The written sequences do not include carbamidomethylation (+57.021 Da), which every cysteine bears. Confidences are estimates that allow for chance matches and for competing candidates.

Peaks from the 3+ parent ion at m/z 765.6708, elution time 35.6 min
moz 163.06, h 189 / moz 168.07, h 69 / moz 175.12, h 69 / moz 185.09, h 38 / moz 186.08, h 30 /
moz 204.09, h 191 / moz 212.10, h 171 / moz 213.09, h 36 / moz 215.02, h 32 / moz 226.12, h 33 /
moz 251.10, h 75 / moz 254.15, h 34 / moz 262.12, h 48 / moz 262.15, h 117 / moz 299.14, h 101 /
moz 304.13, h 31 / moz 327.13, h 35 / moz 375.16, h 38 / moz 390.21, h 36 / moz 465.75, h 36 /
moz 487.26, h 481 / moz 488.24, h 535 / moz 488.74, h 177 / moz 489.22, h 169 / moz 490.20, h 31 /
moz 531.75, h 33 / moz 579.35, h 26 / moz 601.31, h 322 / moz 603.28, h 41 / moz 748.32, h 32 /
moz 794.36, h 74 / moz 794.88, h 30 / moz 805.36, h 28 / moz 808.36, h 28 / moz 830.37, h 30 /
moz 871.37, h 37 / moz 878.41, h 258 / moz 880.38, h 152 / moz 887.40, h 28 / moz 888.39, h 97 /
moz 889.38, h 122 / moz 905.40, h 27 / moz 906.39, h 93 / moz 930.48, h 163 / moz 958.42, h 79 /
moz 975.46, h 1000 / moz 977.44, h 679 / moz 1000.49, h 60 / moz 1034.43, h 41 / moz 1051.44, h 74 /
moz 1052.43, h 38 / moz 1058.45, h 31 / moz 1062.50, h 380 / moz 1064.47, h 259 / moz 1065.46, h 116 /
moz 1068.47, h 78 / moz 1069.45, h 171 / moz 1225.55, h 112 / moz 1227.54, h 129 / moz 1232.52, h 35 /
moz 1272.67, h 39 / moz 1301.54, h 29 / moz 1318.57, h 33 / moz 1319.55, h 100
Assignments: 175.12 y1+; 185.09 internal-SP; 212.10 internal-PN; 226.12 internal-PQ; 251.10 internal-YS; 262.12 b2+; 262.15 y2+; 299.14 internal-YY-CO; 327.13 internal-YY; 375.16 internal-PNY; 390.21 b3+; 487.26 y4+; 488.24 y8++; 531.75 y9++; 601.31 y5+; 748.32 b6+; 805.36 b7+; 878.41 y7+; 888.39 b8-H2O+; 889.38 b8-NH3+; 906.39 b8+; 975.46 y8+; 1051.44 b9-H2O+; 1052.43 b9-NH3+; 1062.50 y9+; 1065.46 y18-NH3++; 1069.45 b9+; 1225.55 y10+; 1232.52 b10+; 1301.54 b11-H2O+; 1319.55 b11+
Best match: FNKNN(deam)EGTYYSPNYNPQSR selected as M+1 90%
Molecular formula: C100H140N28O35; Backbone bonds with an ion: 13 of 18; Organism: Homo sapiens; Observed mass: 2293.991 Da (M+1 peak); Order taken from the database: F1-N2, N4-E6, N13-Y14, P16-Q17

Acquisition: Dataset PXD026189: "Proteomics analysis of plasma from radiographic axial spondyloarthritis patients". Sample source (organism): Homo sapiens. Experimental condition: material: depleted plasma; treatment: adalimumab; clinical group: axial spondyloarthritis, non-responder. Digestion protease: trypsin. Source instrument: Q Exactive HF.